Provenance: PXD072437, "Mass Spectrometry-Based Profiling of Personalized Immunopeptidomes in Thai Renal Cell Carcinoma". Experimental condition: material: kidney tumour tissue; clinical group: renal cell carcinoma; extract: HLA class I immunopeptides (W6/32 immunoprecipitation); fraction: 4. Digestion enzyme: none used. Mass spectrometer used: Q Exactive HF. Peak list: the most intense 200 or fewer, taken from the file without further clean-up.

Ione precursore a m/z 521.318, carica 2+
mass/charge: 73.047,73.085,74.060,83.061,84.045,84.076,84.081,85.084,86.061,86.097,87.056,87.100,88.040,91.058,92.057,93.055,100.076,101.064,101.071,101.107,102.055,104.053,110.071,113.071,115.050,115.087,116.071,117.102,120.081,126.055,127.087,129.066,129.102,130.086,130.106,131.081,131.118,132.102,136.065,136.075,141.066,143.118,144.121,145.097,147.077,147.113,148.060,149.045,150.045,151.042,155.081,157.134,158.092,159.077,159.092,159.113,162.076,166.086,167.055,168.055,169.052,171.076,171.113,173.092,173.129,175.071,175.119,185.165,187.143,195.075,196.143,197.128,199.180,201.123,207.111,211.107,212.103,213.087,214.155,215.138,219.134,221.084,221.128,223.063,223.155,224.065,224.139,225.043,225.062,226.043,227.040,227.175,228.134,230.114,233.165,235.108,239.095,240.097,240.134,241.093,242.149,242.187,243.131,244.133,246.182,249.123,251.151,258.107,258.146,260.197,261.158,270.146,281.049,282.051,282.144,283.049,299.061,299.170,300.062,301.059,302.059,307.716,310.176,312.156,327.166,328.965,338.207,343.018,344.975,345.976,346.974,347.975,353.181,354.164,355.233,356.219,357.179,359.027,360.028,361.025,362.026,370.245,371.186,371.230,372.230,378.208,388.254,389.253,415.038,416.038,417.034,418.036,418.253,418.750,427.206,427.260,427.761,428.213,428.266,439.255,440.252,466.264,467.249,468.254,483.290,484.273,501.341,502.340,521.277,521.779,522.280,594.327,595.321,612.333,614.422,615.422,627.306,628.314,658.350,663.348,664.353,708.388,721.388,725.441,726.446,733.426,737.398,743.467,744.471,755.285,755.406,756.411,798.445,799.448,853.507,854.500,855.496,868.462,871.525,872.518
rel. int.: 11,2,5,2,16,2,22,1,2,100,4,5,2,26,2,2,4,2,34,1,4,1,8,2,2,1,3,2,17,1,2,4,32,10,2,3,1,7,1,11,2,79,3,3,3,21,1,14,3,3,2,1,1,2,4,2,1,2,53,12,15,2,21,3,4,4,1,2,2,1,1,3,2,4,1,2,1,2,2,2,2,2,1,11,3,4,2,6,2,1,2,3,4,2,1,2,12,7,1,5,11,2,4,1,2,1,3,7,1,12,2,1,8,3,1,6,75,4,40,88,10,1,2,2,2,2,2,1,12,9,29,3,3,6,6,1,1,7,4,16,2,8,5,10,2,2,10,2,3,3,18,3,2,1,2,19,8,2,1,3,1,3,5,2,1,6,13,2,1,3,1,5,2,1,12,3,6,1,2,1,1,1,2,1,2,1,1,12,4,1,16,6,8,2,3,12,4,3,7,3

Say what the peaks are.
84.045 imm(E-H2O) | 84.081 imm(K-NH3) | 85.084 imm(K-NH3) isotope | 86.097 imm(L/I) | 87.100 imm(L/I) isotope | 101.071 imm(Q) | 101.107 imm(K) | 102.055 imm(E) | 129.102 y1-H2O | 130.086 y1-NH3 | 130.106 y1-H2O isotope | 143.118 a2 | 144.121 a2 isotope | 147.113 y1 | 171.113 b2 | 242.187 y2-H2O | 260.197 y2 | 282.144 b3-NH3 | 299.170 b3 | 307.716 y5 2+ | 338.207 ELL-H2O internal | 355.233 LLQ internal | 356.219 ELL internal | 357.179 VQE internal | 370.245 y3-H2O | 371.230 y3-NH3 | 372.230 y3-NH3 isotope | 388.254 y3 | 427.260 y7-H2O 2+ | 427.761 y7-H2O 2+ isotope | 428.266 y7-H2O 2+ 2nd isotope | 484.273 QELL internal | 501.341 y4 | 502.340 y4 isotope | 614.422 y5 | 615.422 y5 isotope | 726.446 y6-NH3 | 743.467 y6 | 744.471 y6 isotope | 853.507 y7-H2O | 854.500 y7-NH3 | 855.496 y7-NH3 isotope | 871.525 y7

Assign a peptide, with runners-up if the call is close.
AVQELLQLK
ID confidence: 99%
Could also be: n/a

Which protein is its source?
Bifunctional glutamate/proline--tRNA ligase (EPRS1, P07814), residues 931 to 939.

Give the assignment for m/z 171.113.
m/z 171.113 is identified as b2, representing the first 2 residues (AV), charge 1+.